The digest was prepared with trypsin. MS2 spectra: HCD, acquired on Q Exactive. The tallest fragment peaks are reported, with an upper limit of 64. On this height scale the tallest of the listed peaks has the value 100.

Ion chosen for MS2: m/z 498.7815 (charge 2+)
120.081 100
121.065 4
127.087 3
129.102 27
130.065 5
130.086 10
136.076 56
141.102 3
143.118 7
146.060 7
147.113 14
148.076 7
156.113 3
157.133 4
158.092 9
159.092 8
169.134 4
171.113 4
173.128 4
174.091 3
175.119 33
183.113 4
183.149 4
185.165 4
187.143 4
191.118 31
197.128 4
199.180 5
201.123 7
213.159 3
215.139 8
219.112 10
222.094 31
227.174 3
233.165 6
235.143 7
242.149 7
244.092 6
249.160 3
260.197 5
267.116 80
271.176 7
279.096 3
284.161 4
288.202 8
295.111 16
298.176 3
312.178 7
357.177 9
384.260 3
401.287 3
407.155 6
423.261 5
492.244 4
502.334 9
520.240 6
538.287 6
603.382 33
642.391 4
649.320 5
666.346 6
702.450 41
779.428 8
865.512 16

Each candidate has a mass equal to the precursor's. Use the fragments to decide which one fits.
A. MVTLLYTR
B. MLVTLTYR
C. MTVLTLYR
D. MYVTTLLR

D
The number of matched b and y ions is 2 for A, 2 for B, 2 for C and 8 for D.

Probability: 99%
Labelled peaks:
| m/z | ion |
|---|---|
| 175.119 | y(1) |
| 288.202 | y(2) |
| 401.287 | y(3) |
| 502.334 | y(4) |
| 603.382 | y(5) |
| 702.450 | y(6) |
| 865.512 | y(7) |
| 295.111 | b(2) |
| 158.092 | y(1)-17 |
| 271.176 | y(2)-17 |
| 384.260 | y(3)-17 |
| 267.116 | a(2) |
| 173.128 | internal-VT-28 |
| 183.113 | internal-VT-18 |
| 187.143 | internal-TL-28 |
| 197.128 | internal-TL-18 |
| 199.180 | internal-LL-28 |
| 201.123 | internal-VT |
| 215.139 | internal-TL |
| 227.174 | internal-LL |
| 136.076 | imm. Y |